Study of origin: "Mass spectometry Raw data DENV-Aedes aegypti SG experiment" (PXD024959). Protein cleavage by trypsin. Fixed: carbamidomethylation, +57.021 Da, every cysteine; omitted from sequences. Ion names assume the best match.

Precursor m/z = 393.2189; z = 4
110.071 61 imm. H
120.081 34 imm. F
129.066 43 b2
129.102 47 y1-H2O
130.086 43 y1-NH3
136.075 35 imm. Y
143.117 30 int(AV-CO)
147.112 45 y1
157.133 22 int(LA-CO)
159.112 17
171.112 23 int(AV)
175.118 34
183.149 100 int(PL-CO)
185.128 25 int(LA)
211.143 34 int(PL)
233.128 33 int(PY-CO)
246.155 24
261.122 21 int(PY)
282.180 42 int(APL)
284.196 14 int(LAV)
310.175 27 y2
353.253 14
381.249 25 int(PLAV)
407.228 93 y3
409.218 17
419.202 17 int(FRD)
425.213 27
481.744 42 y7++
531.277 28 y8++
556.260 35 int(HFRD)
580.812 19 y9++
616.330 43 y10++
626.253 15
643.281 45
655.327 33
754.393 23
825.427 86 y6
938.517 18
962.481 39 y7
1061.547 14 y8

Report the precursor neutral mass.
Computed: 1568.846 Da. Method: (m/z − 1.00728) × 4.

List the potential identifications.
GAPLAVVHFRDPYK (99%)

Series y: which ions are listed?
y1, y2, y3, y6, y7, y8, y9 and y10.

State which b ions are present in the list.
b2.

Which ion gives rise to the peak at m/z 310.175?
Ion y2 is the peak at m/z 310.175: the last 2 residues (YK), charge 1+.

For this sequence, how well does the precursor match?
Calculation gives m/z 393.2189, hence an error of +0.1 ppm.